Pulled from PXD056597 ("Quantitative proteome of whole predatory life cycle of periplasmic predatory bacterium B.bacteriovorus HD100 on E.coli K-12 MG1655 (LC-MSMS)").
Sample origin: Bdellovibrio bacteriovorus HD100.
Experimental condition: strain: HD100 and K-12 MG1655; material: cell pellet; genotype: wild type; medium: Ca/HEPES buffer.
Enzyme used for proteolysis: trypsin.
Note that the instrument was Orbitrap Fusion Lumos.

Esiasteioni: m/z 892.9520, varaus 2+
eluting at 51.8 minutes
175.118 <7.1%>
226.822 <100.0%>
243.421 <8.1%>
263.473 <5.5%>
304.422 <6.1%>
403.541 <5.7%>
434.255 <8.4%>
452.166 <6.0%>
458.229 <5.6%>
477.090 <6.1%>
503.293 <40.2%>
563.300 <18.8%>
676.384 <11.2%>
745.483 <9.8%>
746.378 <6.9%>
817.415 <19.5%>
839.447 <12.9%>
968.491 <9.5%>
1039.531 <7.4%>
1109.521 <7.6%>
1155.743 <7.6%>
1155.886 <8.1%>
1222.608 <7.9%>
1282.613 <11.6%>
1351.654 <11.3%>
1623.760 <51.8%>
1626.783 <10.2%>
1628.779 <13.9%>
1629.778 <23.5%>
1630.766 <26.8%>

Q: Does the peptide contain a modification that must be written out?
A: Yes, it carries a TMTpro tag on the N-terminus.

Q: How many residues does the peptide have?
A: 13 residues long.

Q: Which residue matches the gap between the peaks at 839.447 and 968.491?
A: With a residue mass of 129.043, glutamate (E) matches the gap of 129.044.

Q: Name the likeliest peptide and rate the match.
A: [TMTpro]-EEIYEAAGDQTVR (near certain)

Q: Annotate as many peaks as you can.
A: 175.12: y1, 434.26: b1, 503.29: y4, 563.30: b2, 676.38: b3, 746.38: y7, 817.42: y8, 839.45: b4, 968.49: b5, 1039.53: b6, 1109.52: y10, 1222.61: y11, 1282.61: b9, 1351.65: y12

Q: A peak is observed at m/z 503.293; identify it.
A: It is y4 at m/z 503.293: the last 4 residues (QTVR), charge 1+.

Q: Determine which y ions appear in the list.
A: y1, y4, y7, y8, y10, y11 and y12.

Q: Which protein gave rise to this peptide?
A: UDP-N-acetylmuramoyl-tripeptide--D-alanyl-D-alanine ligase (murF, Q6MIF5), residues 210 to 222.